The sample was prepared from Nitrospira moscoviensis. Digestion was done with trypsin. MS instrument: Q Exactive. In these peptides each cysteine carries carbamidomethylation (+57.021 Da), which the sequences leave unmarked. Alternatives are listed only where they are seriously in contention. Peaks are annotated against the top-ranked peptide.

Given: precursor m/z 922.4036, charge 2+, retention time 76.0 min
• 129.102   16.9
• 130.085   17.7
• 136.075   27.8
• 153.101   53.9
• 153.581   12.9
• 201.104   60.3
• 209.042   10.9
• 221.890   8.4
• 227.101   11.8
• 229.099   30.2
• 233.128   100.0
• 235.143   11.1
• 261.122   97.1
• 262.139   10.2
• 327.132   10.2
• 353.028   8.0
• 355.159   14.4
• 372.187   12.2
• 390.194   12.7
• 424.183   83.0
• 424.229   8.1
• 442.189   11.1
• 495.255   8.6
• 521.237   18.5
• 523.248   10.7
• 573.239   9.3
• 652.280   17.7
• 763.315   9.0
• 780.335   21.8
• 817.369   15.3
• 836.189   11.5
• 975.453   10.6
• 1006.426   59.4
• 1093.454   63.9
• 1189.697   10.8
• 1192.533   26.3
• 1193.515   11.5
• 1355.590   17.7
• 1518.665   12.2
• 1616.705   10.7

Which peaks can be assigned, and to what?
262.139: y(2) +DK | 390.194: y(3) +Q | 521.237: y(4) +M | 780.335: y(6) +QM | 1006.426: y(8) +PE | 1093.454: y(9) +S | 1355.590: y(11) +YV | 1518.665: y(12) +Y | 229.099: b(2) +PM | 652.280: b(5) +PYY | 1192.533: b(10) | 129.102: y(1)-H2O | 130.085: y(1)-NH3 | 372.187: y(3)-H2O | 763.315: y(6)-NH3 | 201.104: a(2) | 227.101: PE internal | 233.128: PY-CO internal | 261.122: PY internal | 327.132: YY internal | 355.159: PEQ internal | 424.183: PYY internal | 442.189: SPEQ internal | 136.075: imm(Y)

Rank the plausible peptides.
PMPYYVSPEQMMQDK
ID confidence: high, 98%

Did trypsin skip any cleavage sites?
No, none.

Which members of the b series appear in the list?
b2, b5 and b10.